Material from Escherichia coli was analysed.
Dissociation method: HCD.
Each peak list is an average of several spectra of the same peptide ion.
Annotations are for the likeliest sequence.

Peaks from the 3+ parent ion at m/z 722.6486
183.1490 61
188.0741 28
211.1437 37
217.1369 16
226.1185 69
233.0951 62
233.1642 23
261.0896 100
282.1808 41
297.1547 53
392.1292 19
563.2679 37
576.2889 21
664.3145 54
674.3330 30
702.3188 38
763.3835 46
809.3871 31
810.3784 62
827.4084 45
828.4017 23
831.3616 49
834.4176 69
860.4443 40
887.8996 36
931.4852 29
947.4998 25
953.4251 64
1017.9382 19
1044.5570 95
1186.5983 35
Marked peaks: y5 674.3330, y10++ 702.3188, y12++ 831.3616, y13++ 887.8996, y14++ 953.4251, y15++ 1017.9382, b2 261.0896, b3 392.1292, a2 233.0951
Best match: MEMLEEHRC[+57.0215]FEGWQQR (prob. 0.90)
Calculated monoisotopic mass: 2164.9241 Da
Share of listed intensity explained: 31%
Backbone bonds with an ion: 6 of 15
Taxon: Escherichia coli
Stretches of unproven order: H7-E11, G12-R16